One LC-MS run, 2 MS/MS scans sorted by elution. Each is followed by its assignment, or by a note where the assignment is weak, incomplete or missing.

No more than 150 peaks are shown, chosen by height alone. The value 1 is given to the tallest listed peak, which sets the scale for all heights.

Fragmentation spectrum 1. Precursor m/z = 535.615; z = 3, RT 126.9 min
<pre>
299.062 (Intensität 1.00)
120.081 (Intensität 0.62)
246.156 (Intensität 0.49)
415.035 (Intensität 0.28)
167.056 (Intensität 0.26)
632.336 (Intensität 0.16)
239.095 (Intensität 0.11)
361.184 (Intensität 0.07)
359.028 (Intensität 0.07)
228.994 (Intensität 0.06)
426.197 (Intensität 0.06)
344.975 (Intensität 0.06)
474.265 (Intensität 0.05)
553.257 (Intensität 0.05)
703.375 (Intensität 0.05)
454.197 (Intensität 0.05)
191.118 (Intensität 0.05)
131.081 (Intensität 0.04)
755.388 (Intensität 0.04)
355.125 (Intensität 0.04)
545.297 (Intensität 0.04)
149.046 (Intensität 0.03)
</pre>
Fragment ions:
| m/z | ion |
|---|---|
| 246.156 | y(2) |
| 361.184 | y(3) |
| 474.265 | y(4) |
| 545.297 | y(5) |
| 632.336 | y(6) |
| 703.375 | y(7) |
| 755.388 | b(7) |
| 355.125 | b(3)-18 |
| 454.197 | b(4)-18 |
| 553.257 | b(5)-18 |
| 120.081 | imm F |
Match: EQDVVIAFASALN(deam)AR, 99%

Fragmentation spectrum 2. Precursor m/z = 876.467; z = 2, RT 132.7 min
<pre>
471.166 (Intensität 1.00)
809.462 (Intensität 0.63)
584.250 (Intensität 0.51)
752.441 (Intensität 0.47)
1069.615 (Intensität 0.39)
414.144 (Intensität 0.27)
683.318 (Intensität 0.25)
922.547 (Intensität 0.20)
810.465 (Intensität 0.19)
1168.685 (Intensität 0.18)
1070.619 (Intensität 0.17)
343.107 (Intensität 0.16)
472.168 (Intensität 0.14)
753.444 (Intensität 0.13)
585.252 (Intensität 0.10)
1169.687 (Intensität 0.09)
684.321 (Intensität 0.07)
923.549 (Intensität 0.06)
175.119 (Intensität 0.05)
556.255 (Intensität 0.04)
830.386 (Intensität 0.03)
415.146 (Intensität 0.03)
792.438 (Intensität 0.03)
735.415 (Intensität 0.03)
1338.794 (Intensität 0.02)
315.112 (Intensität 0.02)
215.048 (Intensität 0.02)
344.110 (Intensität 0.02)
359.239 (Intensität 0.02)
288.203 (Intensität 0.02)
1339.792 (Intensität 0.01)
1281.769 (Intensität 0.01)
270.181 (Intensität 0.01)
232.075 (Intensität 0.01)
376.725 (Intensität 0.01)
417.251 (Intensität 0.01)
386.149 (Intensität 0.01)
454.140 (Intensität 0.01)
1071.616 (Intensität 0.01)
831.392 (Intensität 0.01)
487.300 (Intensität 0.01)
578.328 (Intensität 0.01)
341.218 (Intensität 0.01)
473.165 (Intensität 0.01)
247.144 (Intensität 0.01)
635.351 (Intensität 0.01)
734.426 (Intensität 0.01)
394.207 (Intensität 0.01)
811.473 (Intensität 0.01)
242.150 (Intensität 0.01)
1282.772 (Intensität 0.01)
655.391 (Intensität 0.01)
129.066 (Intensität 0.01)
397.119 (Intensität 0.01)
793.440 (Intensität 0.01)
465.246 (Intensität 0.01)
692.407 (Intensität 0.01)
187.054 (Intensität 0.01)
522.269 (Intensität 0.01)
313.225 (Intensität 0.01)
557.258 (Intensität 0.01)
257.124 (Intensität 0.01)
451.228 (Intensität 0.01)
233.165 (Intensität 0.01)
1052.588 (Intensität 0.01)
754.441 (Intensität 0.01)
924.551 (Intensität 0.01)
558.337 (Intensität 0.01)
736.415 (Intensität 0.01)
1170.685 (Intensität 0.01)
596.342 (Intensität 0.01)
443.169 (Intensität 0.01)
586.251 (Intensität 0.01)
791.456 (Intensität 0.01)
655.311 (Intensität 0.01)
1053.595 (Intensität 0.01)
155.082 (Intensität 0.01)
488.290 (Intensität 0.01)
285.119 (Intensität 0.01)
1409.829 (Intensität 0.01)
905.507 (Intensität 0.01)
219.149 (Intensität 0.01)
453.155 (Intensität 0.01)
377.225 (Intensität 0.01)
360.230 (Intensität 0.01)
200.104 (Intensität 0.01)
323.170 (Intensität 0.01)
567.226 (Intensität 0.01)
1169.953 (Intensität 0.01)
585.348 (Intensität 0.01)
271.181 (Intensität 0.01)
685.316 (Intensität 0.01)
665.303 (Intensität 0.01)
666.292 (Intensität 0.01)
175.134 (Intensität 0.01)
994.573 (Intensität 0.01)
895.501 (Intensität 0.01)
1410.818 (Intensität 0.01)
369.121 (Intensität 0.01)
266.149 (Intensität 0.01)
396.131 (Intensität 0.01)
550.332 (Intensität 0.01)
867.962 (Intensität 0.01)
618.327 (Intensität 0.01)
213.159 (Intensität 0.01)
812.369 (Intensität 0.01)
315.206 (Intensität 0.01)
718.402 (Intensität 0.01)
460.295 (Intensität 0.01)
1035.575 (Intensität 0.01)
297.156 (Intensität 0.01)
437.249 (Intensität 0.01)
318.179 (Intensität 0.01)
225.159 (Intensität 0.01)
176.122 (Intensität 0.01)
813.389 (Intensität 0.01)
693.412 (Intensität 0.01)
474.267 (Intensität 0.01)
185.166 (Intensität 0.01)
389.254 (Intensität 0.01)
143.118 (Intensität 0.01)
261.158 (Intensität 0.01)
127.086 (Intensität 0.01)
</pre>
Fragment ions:
| m/z | ion |
|---|---|
| 175.119 | y(1) |
| 288.203 | y(2) |
| 359.239 | y(3) |
| 487.300 | y(4) |
| 558.337 | y(5) |
| 655.391 | y(6) |
| 752.441 | y(7) |
| 809.462 | y(8) |
| 922.547 | y(9) |
| 1069.615 | y(10) |
| 1168.685 | y(11) |
| 1281.769 | y(12) |
| 1338.794 | y(13) |
| 1409.829 | y(14) |
| 215.048 | b(2) |
| 343.107 | b(3) |
| 414.144 | b(4) |
| 471.166 | b(5) |
| 584.250 | b(6) |
| 683.318 | b(7) |
| 830.386 | b(8) |
| 735.415 | y(7)-17 |
| 792.438 | y(8)-17 |
| 1052.588 | y(10)-17 |
| 396.131 | b(4)-18 |
| 397.119 | b(4)-17 |
| 453.155 | b(5)-18 |
| 454.140 | b(5)-17 |
| 567.226 | b(6)-17 |
| 665.303 | b(7)-18 |
| 666.292 | b(7)-17 |
| 812.369 | b(8)-18 |
| 187.054 | a(2) |
| 315.112 | a(3) |
| 386.149 | a(4) |
| 443.169 | a(5) |
| 556.255 | a(6) |
| 127.086 | int GP-28 |
| 129.066 | int AG |
| 155.082 | int GP |
| 185.166 | int LV-28 |
| 200.104 | int AQ |
| 213.159 | int LV |
| 219.149 | int VF-28 |
| 233.165 | int FI-28 |
| 242.150 | int AGL |
| 247.144 | int VF |
| 257.124 | int QAG |
| 261.158 | int FI |
| 266.149 | int PPA |
| 270.181 | int GLV |
| 297.156 | int PAQ |
| 318.179 | int FIG |
| 323.170 | int GPPA |
| 341.218 | int AGLV |
| 360.230 | int LVF |
| 394.207 | int PPAQ |
| 417.251 | int GLVF |
| 465.246 | int PPAQA |
| 578.328 | int PPAQAI |
| 176.122 | y(1)+i |
| 271.181 | int GLV+i |
| 344.110 | b(3)+i |
| 415.146 | b(4)+i |
| 472.168 | b(5)+i |
| 557.258 | a(6)+i |
| 585.252 | b(6)+i |
| 586.251 | b(6)+2i |
| 684.321 | b(7)+i |
| 736.415 | y(7)-17+i |
| 753.444 | y(7)+i |
| 754.441 | y(7)+2i |
| 793.440 | y(8)-17+i |
| 810.465 | y(8)+i |
| 811.473 | y(8)+2i |
| 831.392 | b(8)+i |
| 923.549 | y(9)+i |
| 924.551 | y(9)+2i |
| 1053.595 | y(10)-17+i |
| 1070.619 | y(10)+i |
| 1071.616 | y(10)+2i |
| 1169.687 | y(11)+i |
| 1170.685 | y(11)+2i |
| 1282.772 | y(12)+i |
| 1339.792 | y(13)+i |
Match: C(pyrocam)AQAGLVFIGPPAQAIR, 75%

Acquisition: Sample: Caenorhabditis elegans. Sample conditions: material: whole animals, neuronal proteins labelled by TurboID; genotype: pkc-1(nj3) loss of function; pan-neuronal TurboID; time: young adult; extract: streptavidin-enriched proteins, total peptides. Digestion was done with trypsin. The instrument in this experiment was Q Exactive HF; ions were fragmented by HCD.